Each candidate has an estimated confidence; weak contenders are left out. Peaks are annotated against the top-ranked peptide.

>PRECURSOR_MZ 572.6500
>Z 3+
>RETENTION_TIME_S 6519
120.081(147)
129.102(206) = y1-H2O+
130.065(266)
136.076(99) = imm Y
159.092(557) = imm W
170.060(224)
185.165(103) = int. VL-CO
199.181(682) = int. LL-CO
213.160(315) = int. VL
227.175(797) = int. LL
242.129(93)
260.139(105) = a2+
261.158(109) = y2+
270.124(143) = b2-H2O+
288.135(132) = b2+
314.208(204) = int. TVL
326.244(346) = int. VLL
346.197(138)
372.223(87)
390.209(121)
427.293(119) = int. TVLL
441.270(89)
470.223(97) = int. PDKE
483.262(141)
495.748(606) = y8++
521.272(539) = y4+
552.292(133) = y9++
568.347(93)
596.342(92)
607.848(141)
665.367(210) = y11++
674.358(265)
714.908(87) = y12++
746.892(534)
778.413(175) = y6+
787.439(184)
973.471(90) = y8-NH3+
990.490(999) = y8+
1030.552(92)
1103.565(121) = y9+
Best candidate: WTVLLIPDKEPYNK, probability 99%
Chemical formula: C82H126N18O22
Theoretical neutral mass: 1714.9294 Da
Mass error: -0.7 ppm
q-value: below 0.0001

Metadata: Species of origin: Caenorhabditis elegans. Recorded for this sample: material: whole worms; extract: tryptic digest of worm lysate. Digestion: trypsin. Which instrument? Q Exactive.